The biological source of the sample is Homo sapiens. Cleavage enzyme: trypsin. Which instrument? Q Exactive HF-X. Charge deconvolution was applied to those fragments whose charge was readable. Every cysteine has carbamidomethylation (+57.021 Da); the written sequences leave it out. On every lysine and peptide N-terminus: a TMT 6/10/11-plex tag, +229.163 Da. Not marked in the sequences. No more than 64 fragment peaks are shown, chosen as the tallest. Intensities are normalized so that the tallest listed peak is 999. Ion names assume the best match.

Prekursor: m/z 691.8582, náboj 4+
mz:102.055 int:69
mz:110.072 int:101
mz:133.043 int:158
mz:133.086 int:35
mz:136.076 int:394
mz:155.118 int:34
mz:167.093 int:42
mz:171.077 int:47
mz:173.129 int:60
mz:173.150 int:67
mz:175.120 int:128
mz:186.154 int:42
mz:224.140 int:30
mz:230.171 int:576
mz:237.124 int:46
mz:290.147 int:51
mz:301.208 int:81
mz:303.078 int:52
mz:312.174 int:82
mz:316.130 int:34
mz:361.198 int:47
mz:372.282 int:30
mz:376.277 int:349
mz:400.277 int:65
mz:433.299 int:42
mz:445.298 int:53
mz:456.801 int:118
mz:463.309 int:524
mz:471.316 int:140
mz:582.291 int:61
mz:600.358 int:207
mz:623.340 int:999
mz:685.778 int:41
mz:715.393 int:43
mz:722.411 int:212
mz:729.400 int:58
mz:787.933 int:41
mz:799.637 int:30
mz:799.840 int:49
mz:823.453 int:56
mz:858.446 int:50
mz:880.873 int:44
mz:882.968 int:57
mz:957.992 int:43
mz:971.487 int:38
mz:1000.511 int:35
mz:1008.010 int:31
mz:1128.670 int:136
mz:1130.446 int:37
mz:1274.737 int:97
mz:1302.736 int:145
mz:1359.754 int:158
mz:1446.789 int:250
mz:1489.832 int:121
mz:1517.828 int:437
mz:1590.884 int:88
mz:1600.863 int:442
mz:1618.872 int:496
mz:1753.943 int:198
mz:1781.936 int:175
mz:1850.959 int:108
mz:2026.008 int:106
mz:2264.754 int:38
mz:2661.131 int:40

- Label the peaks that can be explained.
  376.277 y_1 +K, 463.309 y_2 +S, 623.340 y_3 +C, 312.174 y_3++, 722.411 y_4 +V, 823.453 y_5 +T, 301.208 b_1 +A, 400.277 b_2 +V, 471.316 b_3 +A, 600.358 b_4 +E, 729.400 b_5 +E, 858.446 b_6 +E, 1302.736 b_8 +SK, 1359.754 b_9 +G, 1446.789 b_10 +S, 1517.828 b_11 +A, 1618.872 b_12 +T, 1781.936 b_13 +Y, 971.487 b_14++ +C, 445.298 y_2-H2O, 1600.863 b_12-H2O, 2026.008 b_15-NH3, 372.282 a_2, 1274.737 a_8, 1489.832 a_11, 1590.884 a_12, 1753.943 a_13, 102.055 imm(E), 133.043 imm(C(cam)), 136.076 imm(Y), 230.171 whole tag

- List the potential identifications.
  AVAEEESKGSATYCTVCSK
How sure: 0.99